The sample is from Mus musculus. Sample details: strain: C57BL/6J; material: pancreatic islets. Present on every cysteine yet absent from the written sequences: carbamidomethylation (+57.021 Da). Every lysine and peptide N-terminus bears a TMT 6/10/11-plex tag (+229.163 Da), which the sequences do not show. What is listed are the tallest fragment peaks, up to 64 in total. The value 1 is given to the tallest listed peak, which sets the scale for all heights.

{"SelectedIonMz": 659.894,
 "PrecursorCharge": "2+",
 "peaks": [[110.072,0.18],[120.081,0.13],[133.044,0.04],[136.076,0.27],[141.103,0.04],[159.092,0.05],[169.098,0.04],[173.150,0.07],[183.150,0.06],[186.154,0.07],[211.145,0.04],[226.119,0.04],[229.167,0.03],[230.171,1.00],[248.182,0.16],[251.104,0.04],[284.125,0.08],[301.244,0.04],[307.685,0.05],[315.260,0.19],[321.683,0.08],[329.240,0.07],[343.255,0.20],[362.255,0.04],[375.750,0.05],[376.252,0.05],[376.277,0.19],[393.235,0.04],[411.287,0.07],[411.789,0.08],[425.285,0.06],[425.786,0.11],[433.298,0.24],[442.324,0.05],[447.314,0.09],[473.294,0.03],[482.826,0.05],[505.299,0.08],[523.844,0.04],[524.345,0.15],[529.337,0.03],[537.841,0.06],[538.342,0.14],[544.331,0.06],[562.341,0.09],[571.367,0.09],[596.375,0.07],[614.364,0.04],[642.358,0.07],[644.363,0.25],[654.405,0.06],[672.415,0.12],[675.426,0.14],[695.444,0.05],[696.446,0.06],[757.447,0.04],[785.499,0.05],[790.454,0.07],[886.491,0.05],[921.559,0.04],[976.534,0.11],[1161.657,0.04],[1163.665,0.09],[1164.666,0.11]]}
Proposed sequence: none found
Neutral mass: 1317.773 Da